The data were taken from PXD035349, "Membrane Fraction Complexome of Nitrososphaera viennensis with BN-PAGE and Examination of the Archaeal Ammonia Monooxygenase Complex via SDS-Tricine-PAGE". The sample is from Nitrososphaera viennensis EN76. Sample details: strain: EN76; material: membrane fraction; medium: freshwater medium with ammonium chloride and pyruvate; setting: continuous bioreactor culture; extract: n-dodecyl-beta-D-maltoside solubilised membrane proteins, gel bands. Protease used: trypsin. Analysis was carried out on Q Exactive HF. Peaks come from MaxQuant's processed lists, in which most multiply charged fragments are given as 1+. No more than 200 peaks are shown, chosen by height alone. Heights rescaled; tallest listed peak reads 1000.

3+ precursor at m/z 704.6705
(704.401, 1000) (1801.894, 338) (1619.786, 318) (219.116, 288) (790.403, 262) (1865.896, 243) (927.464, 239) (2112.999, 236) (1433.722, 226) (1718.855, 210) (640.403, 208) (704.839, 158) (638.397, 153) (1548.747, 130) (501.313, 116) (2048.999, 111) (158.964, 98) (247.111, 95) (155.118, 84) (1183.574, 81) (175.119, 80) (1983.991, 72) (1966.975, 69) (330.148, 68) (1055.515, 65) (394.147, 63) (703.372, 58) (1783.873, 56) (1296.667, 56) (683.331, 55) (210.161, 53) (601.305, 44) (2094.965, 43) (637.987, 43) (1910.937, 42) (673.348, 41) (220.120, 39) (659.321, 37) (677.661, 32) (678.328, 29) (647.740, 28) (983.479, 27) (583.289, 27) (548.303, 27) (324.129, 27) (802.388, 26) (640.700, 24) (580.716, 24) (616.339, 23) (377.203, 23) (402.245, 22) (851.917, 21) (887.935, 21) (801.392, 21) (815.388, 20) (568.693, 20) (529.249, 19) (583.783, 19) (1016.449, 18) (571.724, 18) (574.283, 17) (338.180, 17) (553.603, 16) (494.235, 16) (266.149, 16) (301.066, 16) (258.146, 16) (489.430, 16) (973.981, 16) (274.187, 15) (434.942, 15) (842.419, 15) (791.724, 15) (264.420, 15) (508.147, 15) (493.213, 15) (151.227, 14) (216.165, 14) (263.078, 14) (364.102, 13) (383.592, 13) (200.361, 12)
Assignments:
| m/z | ion |
|---|---|
| 175.119 | y_1+ |
| 219.116 | a_2+ |
| 220.120 | a_2+ M+1 |
| 247.111 | b_2+ |
| 274.187 | y_2+ |
| 324.129 | ADH internal |
| 330.148 | b_3-CH4SO+ |
| 394.147 | b_3+ |
| 402.245 | y_3+ |
| 493.213 | b_4+ |
| 494.235 | DHLQ internal |
| 501.313 | y_4+ |
| 529.249 | b_9++ |
| 583.289 | y_10-H2O++ |
| 583.783 | y_10-NH3++ |
| 616.339 | y_5+ |
| 683.331 | parent-CH4SO+++ |
| 790.403 | y_7+ |
| 801.392 | y_14-H2O++ |
| 927.464 | y_8+ |
| 973.981 | y_17-H2O++ |
| 1055.515 | y_9+ |
| 1183.574 | y_10+ |
| 1296.667 | y_11+ |
| 1433.722 | y_12+ |
| 1548.747 | y_13+ |
| 1619.786 | y_14+ |
| 1718.855 | y_15+ |
| 1801.894 | y_16-CH4SO+ |
| 1865.896 | y_16+ |
Potential peptides: {"M(+15.99)VM(+15.99)VADHLQQHSSDVQVR": "firm, 99%"}
Modified residues: oxidation on M1 and oxidation on M3
Formula: C86H142N28O30S2
Theoretical neutral mass: 2110.9888 Da
Explained intensity: 50%
Backbone bonds with an ion: 15 of 17
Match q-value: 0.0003
From protein: Putative glycosyltransferase (NVIE_004520, A0A060HM41)
Stretches of unproven order: M1-V2